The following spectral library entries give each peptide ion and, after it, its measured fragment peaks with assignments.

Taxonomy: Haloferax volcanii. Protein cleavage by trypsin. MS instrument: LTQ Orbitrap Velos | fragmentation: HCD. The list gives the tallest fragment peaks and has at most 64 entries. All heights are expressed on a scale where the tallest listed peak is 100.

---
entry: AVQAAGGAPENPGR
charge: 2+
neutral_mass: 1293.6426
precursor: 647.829
peaks:
  - x: 101.071
    I: 37
    label: "imm(Q)"
  - x: 110.071
    I: 28
  - x: 112.087
    I: 17
    label: "imm(R-NH3)"
  - x: 115.086
    I: 19
  - x: 143.118
    I: 48
    label: "a2"
  - x: 155.081
    I: 11
    label: "int PG"
  - x: 158.093
    I: 17
    label: "y1-NH3"
  - x: 159.077
    I: 19
  - x: 171.113
    I: 23
    label: "b2"
  - x: 172.109
    I: 14
    label: "int QA-CO"
  - x: 175.119
    I: 46
    label: "y1"
  - x: 200.104
    I: 15
    label: "int QA"
  - x: 211.119
    I: 16
  - x: 212.103
    I: 17
    label: "int NP"
  - x: 272.135
    I: 16
  - x: 283.122
    I: 7
  - x: 289.163
    I: 36
  - x: 299.171
    I: 50
    label: "b3"
  - x: 312.166
    I: 27
    label: "y3-NH3"
  - x: 326.146
    I: 13
  - x: 327.167
    I: 12
  - x: 329.193
    I: 27
    label: "y3"
  - x: 341.146
    I: 22
    label: "int PEN"
  - x: 343.172
    I: 23
  - x: 366.150
    I: 7
  - x: 368.157
    I: 16
  - x: 370.210
    I: 13
    label: "b4"
  - x: 372.207
    I: 9
  - x: 418.206
    I: 11
  - x: 426.208
    I: 10
    label: "y4-NH3"
  - x: 443.236
    I: 19
    label: "y4"
  - x: 546.777
    I: 12
  - x: 588.309
    I: 12
  - x: 590.812
    I: 98
  - x: 637.303
    I: 9
  - x: 639.819
    I: 8
  - x: 652.304
    I: 10
    label: "y6-NH3"
  - x: 659.358
    I: 12
  - x: 669.332
    I: 61
    label: "y6"
  - x: 708.353
    I: 10
  - x: 740.367
    I: 22
    label: "y7"
  - x: 742.384
    I: 29
  - x: 751.371
    I: 9
  - x: 779.380
    I: 29
    label: "y8-H2O"
  - x: 793.175
    I: 8
  - x: 797.389
    I: 22
    label: "y8"
  - x: 850.457
    I: 12
  - x: 854.412
    I: 100
    label: "y9"
  - x: 856.431
    I: 15
  - x: 878.431
    I: 12
  - x: 925.445
    I: 62
    label: "y10"
  - x: 953.479
    I: 83
  - x: 979.487
    I: 16
  - x: 996.479
    I: 68
    label: "y11"
  - x: 1007.494
    I: 18
  - x: 1024.525
    I: 9
Estimated confidence: firm

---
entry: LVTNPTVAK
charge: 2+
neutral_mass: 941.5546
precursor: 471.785
peaks:
  - x: 129.066
    I: 5
  - x: 129.102
    I: 7
    label: "y1-H2O"
  - x: 130.087
    I: 5
    label: "y1-NH3"
  - x: 147.113
    I: 9
    label: "y1"
  - x: 171.076
    I: 2
  - x: 171.113
    I: 9
    label: "int VA"
  - x: 173.129
    I: 3
  - x: 181.098
    I: 19
    label: "int PT-H2O"
  - x: 183.113
    I: 2
  - x: 185.165
    I: 100
    label: "a2"
  - x: 198.087
    I: 2
    label: "int TN-H2O"
  - x: 199.072
    I: 2
  - x: 199.108
    I: 13
    label: "int PT"
  - x: 200.139
    I: 2
    label: "y2-H2O"
  - x: 201.124
    I: 5
    label: "y2-NH3"
  - x: 212.103
    I: 5
    label: "int NP"
  - x: 213.160
    I: 19
    label: "b2"
  - x: 216.098
    I: 25
    label: "int TN"
  - x: 218.150
    I: 17
    label: "y2"
  - x: 270.143
    I: 2
  - x: 270.181
    I: 3
  - x: 278.112
    I: 2
  - x: 280.166
    I: 25
    label: "int PTV-H2O"
  - x: 295.140
    I: 10
    label: "int TNP-H2O"
  - x: 296.125
    I: 2
  - x: 297.156
    I: 2
    label: "int VTN-H2O"
  - x: 298.177
    I: 15
    label: "int PTV"
  - x: 313.151
    I: 4
    label: "int TNP"
  - x: 314.208
    I: 2
    label: "b3"
  - x: 315.167
    I: 3
    label: "int VTN"
  - x: 317.218
    I: 18
    label: "y3"
  - x: 341.218
    I: 3
  - x: 351.204
    I: 2
  - x: 369.214
    I: 17
    label: "int PTVA"
  - x: 376.202
    I: 3
  - x: 379.159
    I: 5
  - x: 387.224
    I: 2
  - x: 394.210
    I: 3
  - x: 396.188
    I: 24
  - x: 397.174
    I: 5
  - x: 400.253
    I: 2
    label: "y4-H2O"
  - x: 412.221
    I: 2
    label: "int VTNP"
  - x: 414.200
    I: 8
    label: "int TNPT"
  - x: 416.222
    I: 2
  - x: 418.267
    I: 7
    label: "y4"
  - x: 428.250
    I: 3
    label: "b4"
  - x: 477.250
    I: 2
  - x: 478.230
    I: 4
  - x: 483.257
    I: 2
  - x: 485.273
    I: 2
  - x: 495.257
    I: 14
  - x: 497.308
    I: 7
    label: "y5-H2O"
  - x: 513.270
    I: 3
  - x: 515.319
    I: 59
    label: "y5"
  - x: 546.280
    I: 2
  - x: 584.293
    I: 2
  - x: 594.329
    I: 2
  - x: 612.338
    I: 2
    label: "y6-NH3"
  - x: 629.364
    I: 11
    label: "y6"
  - x: 640.330
    I: 2
  - x: 712.408
    I: 2
  - x: 730.409
    I: 31
    label: "y7"
  - x: 740.394
    I: 2
  - x: 829.474
    I: 6
    label: "y8"
Estimated confidence: firm

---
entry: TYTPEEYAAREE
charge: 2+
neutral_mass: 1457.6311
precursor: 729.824
peaks:
  - x: 101.071
    I: 14
  - x: 102.055
    I: 2
    label: "imm(E)"
  - x: 129.102
    I: 4
  - x: 136.076
    I: 15
    label: "imm(Y)"
  - x: 153.101
    I: 2
  - x: 155.081
    I: 6
  - x: 159.077
    I: 6
  - x: 171.113
    I: 3
    label: "int TP-CO"
  - x: 172.108
    I: 2
  - x: 174.090
    I: 2
  - x: 176.103
    I: 5
  - x: 181.097
    I: 2
    label: "int TP-H2O"
  - x: 186.087
    I: 3
  - x: 186.124
    I: 2
  - x: 192.102
    I: 4
  - x: 199.108
    I: 15
    label: "int TP"
  - x: 226.119
    I: 3
  - x: 227.103
    I: 12
    label: "int PE"
  - x: 237.123
    I: 100
    label: "a2"
  - x: 259.093
    I: 4
    label: "y2-H2O"
  - x: 259.142
    I: 3
  - x: 261.154
    I: 3
  - x: 265.118
    I: 33
    label: "b2"
  - x: 269.125
    I: 2
  - x: 287.135
    I: 16
  - x: 328.147
    I: 3
  - x: 356.145
    I: 13
    label: "int PEE"
  - x: 358.172
    I: 3
  - x: 366.165
    I: 3
    label: "b3"
  - x: 371.172
    I: 3
  - x: 389.180
    I: 2
  - x: 416.177
    I: 3
    label: "y3-NH3"
  - x: 422.156
    I: 2
    label: "int EEY"
  - x: 433.205
    I: 4
    label: "y3"
  - x: 447.227
    I: 2
  - x: 491.213
    I: 3
    label: "int YTPE"
  - x: 504.240
    I: 7
    label: "y4"
  - x: 519.205
    I: 3
    label: "int PEEY"
  - x: 524.245
    I: 2
  - x: 547.247
    I: 4
    label: "y9²⁺"
  - x: 575.279
    I: 17
    label: "y5"
  - x: 609.298
    I: 2
  - x: 720.334
    I: 2
    label: "y6-H2O"
  - x: 738.341
    I: 33
    label: "y6"
  - x: 740.881
    I: 2
  - x: 768.347
    I: 2
  - x: 769.315
    I: 2
  - x: 799.361
    I: 2
  - x: 800.357
    I: 3
  - x: 849.372
    I: 5
    label: "y7-H2O"
  - x: 867.384
    I: 38
    label: "y7"
  - x: 929.413
    I: 2
  - x: 946.435
    I: 3
  - x: 964.439
    I: 4
  - x: 978.413
    I: 7
    label: "y8-H2O"
  - x: 996.427
    I: 36
    label: "y8"
  - x: 1003.452
    I: 5
  - x: 1082.479
    I: 2
  - x: 1093.481
    I: 64
    label: "y9"
  - x: 1100.501
    I: 6
  - x: 1150.502
    I: 8
  - x: 1194.523
    I: 10
    label: "y10"
Estimated confidence: firm

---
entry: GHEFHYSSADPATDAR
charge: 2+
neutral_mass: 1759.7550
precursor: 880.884
peaks:
  - x: 110.072
    I: 17
    label: "imm(H)"
  - x: 122.072
    I: 3
  - x: 150.067
    I: 1
  - x: 158.094
    I: 3
    label: "y1-NH3"
  - x: 166.063
    I: 2
  - x: 167.094
    I: 8
    label: "a2"
  - x: 169.099
    I: 2
    label: "int PA"
  - x: 175.121
    I: 11
    label: "y1"
  - x: 178.063
    I: 7
  - x: 195.089
    I: 41
    label: "b2"
  - x: 229.132
    I: 4
    label: "y2-NH3"
  - x: 246.158
    I: 55
    label: "y2"
  - x: 257.142
    I: 4
    label: "int FH-CO"
  - x: 267.111
    I: 4
    label: "int HE"
  - x: 268.111
    I: 2
  - x: 270.148
    I: 2
    label: "int PAT"
  - x: 273.137
    I: 5
    label: "int HY-CO"
  - x: 285.137
    I: 8
    label: "int FH"
  - x: 287.128
    I: 2
  - x: 295.106
    I: 2
  - x: 296.138
    I: 3
    label: "a3"
  - x: 301.132
    I: 6
    label: "int HY"
  - x: 306.122
    I: 7
    label: "b3-H2O"
  - x: 324.133
    I: 49
    label: "b3"
  - x: 344.159
    I: 1
    label: "y3-NH3"
  - x: 361.186
    I: 3
    label: "y3"
  - x: 367.164
    I: 2
  - x: 368.174
    I: 2
  - x: 385.175
    I: 4
    label: "int DPAT"
  - x: 386.184
    I: 2
  - x: 396.170
    I: 6
    label: "int HEF-H2O"
  - x: 408.171
    I: 2
  - x: 414.181
    I: 10
    label: "int HEF"
  - x: 431.208
    I: 4
  - x: 436.165
    I: 2
  - x: 442.175
    I: 4
  - x: 443.211
    I: 5
    label: "y9-H2O²⁺"
  - x: 448.202
    I: 3
    label: "int FHY"
  - x: 453.192
    I: 2
    label: "b4-H2O"
  - x: 456.213
    I: 2
    label: "int PATDA"
  - x: 471.203
    I: 12
    label: "b4"
  - x: 545.231
    I: 2
  - x: 570.294
    I: 2
  - x: 573.225
    I: 2
  - x: 577.245
    I: 1
    label: "int EFHY"
  - x: 580.269
    I: 10
    label: "a5"
  - x: 586.299
    I: 2
  - x: 608.264
    I: 9
    label: "b5"
  - x: 612.318
    I: 3
    label: "y6-H2O"
  - x: 613.301
    I: 6
    label: "y6-NH3"
  - x: 630.326
    I: 100
    label: "y6"
  - x: 645.794
    I: 2
    label: "y12²⁺"
  - x: 661.264
    I: 6
  - x: 743.333
    I: 5
    label: "a6"
  - x: 745.355
    I: 2
    label: "y7"
  - x: 771.328
    I: 5
    label: "b6"
  - x: 808.331
    I: 2
  - x: 816.395
    I: 2
    label: "y8"
  - x: 903.425
    I: 5
    label: "y9"
  - x: 990.458
    I: 15
    label: "y10"
  - x: 1131.459
    I: 4
    label: "b10"
  - x: 1153.522
    I: 15
    label: "y11"
  - x: 1290.583
    I: 8
    label: "y12"
  - x: 1437.651
    I: 3
    label: "y13"
Estimated confidence: firm